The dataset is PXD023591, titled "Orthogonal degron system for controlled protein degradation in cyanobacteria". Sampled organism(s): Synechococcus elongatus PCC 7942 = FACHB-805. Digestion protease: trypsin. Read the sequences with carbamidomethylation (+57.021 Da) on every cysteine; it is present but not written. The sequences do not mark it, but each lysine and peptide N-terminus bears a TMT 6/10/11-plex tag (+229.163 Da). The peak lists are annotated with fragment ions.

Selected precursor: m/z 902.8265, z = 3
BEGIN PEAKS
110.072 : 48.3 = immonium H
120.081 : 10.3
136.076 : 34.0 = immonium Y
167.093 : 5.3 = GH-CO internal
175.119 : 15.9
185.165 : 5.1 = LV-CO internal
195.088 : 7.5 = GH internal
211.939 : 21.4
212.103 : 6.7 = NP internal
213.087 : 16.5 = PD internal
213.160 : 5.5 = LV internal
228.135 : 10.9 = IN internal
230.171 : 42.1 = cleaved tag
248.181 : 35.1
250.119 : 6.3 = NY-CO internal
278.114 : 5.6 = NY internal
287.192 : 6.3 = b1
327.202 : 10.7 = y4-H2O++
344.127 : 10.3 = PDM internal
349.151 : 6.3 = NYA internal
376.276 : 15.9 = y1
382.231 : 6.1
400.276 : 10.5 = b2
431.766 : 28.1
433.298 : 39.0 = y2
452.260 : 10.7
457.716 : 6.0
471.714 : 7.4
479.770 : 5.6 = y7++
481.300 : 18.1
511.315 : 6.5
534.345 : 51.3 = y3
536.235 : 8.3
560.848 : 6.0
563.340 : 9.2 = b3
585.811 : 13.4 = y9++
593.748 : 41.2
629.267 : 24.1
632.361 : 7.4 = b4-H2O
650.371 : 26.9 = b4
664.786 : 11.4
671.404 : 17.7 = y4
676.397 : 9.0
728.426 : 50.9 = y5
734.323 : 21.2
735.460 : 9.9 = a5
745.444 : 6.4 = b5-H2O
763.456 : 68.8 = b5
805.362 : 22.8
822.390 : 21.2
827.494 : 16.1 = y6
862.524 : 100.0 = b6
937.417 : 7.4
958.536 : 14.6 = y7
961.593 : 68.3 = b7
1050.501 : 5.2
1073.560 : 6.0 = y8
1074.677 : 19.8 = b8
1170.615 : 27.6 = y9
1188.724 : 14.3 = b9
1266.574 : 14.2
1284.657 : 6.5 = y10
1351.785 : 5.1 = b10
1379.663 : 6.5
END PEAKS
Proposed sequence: GIYSLVVINYANPDMVGHTGK
Assignment confidence: 0.99
Molecular formula: C117[13C]8H198N28[15N]2O34S | Monoisotopic mass: 2705.4617 Da | Backbone bonds with an ion: 20 of 20 | Measured neutral mass: 2705.458 Da | Order not shown by the fragments: none